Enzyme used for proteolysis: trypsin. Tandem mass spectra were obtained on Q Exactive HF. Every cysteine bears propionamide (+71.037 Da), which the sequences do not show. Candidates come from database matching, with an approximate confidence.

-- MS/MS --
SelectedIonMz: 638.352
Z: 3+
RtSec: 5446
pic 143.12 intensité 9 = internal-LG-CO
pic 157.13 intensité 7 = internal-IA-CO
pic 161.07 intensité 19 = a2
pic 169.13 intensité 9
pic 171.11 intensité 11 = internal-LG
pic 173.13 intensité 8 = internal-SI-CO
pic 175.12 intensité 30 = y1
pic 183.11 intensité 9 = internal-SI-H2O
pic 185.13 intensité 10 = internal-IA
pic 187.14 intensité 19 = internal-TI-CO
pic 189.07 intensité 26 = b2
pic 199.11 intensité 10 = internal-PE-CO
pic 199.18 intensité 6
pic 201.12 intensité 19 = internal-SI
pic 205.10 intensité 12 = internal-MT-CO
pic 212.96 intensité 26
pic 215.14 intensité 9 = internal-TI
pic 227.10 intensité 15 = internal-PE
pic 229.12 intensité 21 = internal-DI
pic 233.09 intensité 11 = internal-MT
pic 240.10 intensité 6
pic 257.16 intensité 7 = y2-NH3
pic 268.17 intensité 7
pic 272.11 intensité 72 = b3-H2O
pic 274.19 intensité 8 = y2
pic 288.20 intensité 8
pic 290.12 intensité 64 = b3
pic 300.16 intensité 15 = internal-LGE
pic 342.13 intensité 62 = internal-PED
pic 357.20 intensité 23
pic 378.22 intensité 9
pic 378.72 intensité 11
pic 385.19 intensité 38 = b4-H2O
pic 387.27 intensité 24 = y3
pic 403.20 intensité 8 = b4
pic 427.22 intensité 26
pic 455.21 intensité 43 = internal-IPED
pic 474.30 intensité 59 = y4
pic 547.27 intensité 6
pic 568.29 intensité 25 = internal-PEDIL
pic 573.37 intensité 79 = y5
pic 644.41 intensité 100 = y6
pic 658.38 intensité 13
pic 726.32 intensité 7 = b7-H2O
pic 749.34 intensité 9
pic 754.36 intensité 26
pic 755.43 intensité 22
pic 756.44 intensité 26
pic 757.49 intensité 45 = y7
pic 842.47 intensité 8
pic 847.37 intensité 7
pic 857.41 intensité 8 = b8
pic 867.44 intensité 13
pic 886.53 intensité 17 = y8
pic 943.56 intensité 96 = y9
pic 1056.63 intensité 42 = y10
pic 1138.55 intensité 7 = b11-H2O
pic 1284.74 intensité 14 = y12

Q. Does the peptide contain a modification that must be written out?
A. No.

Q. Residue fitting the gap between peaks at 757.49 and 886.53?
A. gap=129.04; residue=glutamate (E); residue mass=129.04

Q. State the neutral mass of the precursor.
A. 1912.034 Da, obtained as 3 × (m/z − 1.00728).

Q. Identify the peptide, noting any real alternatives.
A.
#1 GMTIPEDILGEIAVSIVR (high)

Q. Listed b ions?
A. b2, b3, b4 and b8.

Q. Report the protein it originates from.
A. mitogen-activated protein kinase kinase (MAP2K3, A4IFH7), residues 158 to 175.

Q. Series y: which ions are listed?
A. y1, y2, y3, y4, y5, y6, y7, y8, y9, y10 and y12.